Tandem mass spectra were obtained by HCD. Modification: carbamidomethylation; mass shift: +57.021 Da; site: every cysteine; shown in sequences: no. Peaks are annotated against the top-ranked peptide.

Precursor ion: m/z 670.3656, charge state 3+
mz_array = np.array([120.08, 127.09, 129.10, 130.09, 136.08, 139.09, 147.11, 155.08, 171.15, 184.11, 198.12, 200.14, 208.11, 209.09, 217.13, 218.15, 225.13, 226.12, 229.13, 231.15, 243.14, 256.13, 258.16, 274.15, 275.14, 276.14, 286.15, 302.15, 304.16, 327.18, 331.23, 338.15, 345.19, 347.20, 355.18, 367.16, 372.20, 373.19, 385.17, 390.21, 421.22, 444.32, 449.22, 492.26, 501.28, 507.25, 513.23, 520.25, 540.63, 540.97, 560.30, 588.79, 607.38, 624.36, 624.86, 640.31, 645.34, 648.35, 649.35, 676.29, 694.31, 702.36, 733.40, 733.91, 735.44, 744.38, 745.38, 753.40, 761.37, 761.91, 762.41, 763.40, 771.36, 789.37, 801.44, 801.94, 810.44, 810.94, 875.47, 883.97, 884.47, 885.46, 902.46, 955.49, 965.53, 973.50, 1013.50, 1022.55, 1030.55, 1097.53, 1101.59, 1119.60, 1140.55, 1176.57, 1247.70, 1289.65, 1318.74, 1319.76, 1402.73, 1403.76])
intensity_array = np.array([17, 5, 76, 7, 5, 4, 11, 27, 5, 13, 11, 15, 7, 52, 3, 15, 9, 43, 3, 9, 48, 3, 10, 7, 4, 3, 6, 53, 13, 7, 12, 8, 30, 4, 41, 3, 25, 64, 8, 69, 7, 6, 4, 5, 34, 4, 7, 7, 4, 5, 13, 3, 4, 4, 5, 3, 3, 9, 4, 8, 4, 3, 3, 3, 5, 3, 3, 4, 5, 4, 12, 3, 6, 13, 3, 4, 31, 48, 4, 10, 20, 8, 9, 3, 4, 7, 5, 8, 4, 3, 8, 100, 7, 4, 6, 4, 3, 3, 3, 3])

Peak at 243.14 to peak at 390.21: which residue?
The observed gap, 147.07, agrees with the residue mass of phenylalanine (F), 147.07.

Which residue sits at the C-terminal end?
Lysine (K).

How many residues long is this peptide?
Residues: 18.

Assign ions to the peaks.
120.08 immonium F, 127.09 int(PG-CO), 129.10 y1-H2O, 130.09 y1-NH3, 136.08 immonium Y, 147.11 y1, 155.08 int(PG), 200.14 y2-H2O, 218.15 y2, 225.13 b2-H2O, 226.12 b2-NH3, 243.14 b2, 256.13 int(PGT), 276.14 int(GFA), 302.15 int(FPG), 331.23 y3, 347.20 int(FAK), 372.20 b3-H2O, 373.19 b3-NH3, 385.17 int(PGTE), 390.21 b3, 444.32 y4, 449.22 int(FPGF), 501.28 int(PGFAK), 513.23 int(PGTEQ), 540.63 y15+++, 540.97 y15+++ 13C, 560.30 y10++, 607.38 y5, 624.36 y11++, 624.86 y11++ 13C, 676.29 int(PGTEQY), 733.40 y13++, 733.91 y13++ 13C, 735.44 y6, 744.38 b7-H2O, 753.40 y14-NH3++, 761.91 y14++, 801.44 y15-H2O++, 801.94 y15-NH3++, 810.44 y15++, 810.94 y15++ 13C, 875.47 y16-NH3++, 883.97 y16++, 884.47 y16++ 13C, 965.53 y8, 1022.55 y9, 1101.59 y10-H2O, 1119.60 y10, 1247.70 y11, 1318.74 y12

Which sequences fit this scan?
NKFPGFAKPGTEQYLLAK
ID confidence: 99%